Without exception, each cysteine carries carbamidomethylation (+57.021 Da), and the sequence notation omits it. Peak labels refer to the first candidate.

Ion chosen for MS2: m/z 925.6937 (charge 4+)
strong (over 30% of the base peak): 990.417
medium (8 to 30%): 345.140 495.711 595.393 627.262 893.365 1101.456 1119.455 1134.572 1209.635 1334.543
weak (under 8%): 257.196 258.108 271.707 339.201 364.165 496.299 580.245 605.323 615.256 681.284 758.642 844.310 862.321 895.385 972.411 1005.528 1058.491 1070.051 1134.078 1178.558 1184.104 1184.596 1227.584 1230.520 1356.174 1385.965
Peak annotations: b2 = 257.196, internal QE = 258.108, internal PGLA = 339.201, internal SQE = 345.140, y3 = 364.165, y9^2+ = 495.711, y5 = 580.245, b6 = 595.393, b12^2+ = 605.323, y11-H2O^2+ = 615.256, internal PPDTTD = 627.262, y6 = 681.284, y8 = 893.365, y9-H2O = 972.411, y9 = 990.417, b20^2+ = 1005.528, y10-H2O = 1101.456, y10 = 1119.455, b22^2+ = 1134.078, b22^2+ M+1 = 1134.572, b12 = 1209.635, y12 = 1334.543
Possible sequences:
  KKPGLAPSEETAPQPHAAAQQEVSQEPPDTTDGCK 90%
Elemental formula: C155H247N45O58S
Calculated monoisotopic mass: 3698.7482 Da
Error: -0.7 ppm
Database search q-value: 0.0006
Protein: Capping protein-inhibiting regulator of actin dynamics (Cracd, Q5PR69)
Measured neutral mass: 3698.746 Da
Residues whose order the peaks leave open: P3-A6, P7-A12, P13-Q20, Q21-E22, S24-Q25, P28-D29, T31-D32, G33-K35

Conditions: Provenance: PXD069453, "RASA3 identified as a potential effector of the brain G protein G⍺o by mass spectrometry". This one is from Mus musculus. Proteins were subjected to digestion with trypsin. Spectra were recorded on Q Exactive Plus using HCD fragmentation.